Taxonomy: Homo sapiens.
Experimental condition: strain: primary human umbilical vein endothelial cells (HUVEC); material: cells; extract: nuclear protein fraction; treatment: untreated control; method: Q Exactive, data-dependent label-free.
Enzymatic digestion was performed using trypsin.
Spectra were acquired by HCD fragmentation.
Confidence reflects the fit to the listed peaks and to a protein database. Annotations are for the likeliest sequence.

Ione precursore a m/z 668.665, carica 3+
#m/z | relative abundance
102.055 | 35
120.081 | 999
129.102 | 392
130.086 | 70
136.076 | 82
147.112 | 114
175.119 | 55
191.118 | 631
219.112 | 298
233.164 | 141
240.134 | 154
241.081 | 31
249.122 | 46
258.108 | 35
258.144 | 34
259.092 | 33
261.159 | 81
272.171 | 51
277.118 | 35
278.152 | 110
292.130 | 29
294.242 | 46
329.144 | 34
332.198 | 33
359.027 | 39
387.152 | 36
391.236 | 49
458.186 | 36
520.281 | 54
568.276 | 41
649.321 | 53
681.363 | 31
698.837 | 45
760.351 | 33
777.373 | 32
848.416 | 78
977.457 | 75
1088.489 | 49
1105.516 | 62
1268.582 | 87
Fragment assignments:
mz,ion
147.112,y1
278.152,y2
391.236,y3
520.281,y4
649.321,y5
777.373,y6
848.416,y7
977.457,y8
1105.516,y9
1268.582,y10
698.837,y11++
219.112,b2
332.198,b3
129.102,y1-H2O
130.086,y1-NH3
760.351,y6-NH3
1088.489,y9-NH3
191.118,a2
233.164,internal FL-CO
240.134,internal EK-H2O
241.081,internal EE-H2O
249.122,internal FE-CO
258.108,internal QE
258.144,internal EK
259.092,internal EE
261.159,internal FL
277.118,internal FE
292.130,internal YQ
329.144,internal QEA
387.152,internal QEE
458.186,internal EAQE
568.276,internal FEKY
102.055,immonium E
120.081,immonium F
136.076,immonium Y
Best candidate: AFLFEKYQEAQEEIMK
Confidence: confident, 99%
Modifications: none; Elemental formula: C92H138N20O28S; Monoisotopic mass: 2002.9710 Da; Bonds covered: 13 of 15